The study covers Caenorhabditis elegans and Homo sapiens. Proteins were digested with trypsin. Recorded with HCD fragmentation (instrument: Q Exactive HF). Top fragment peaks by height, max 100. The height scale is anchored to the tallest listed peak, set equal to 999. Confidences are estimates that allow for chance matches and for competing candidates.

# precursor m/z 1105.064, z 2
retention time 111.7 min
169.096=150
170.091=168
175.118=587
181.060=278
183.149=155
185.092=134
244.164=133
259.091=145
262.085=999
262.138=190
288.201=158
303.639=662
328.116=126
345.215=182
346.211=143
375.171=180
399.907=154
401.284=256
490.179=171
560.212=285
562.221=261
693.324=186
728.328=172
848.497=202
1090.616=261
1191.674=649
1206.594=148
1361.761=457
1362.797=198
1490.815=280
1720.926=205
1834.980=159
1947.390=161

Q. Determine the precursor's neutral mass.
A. 2208.113 Da. Working: subtract the proton mass 1.00728 from the m/z, then multiply by 2.

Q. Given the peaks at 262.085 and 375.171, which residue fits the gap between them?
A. Gap of 113.086 observed, consistent with residue mass 113.084 for leucine or isoleucine (L/I).

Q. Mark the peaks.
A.
175.118 → y1
259.091 → internal-EE
262.085 → b2
288.201 → y2
375.171 → b3
401.284 → y3
848.497 → y7
1090.616 → y9
1191.674 → y10
1361.761 → y12
1490.815 → y13
1720.926 → y15
1834.980 → y16

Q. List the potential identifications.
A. NM[Oxidation]INTEEGITLENSFVLLR (secure)

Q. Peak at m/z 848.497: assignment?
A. What appears at m/z 848.497 is y7, namely the last 7 residues (NSFVLLR), charge 1+.

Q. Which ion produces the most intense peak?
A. Ion b2 is the peak at m/z 262.085: the first 2 residues (NM), charge 1+.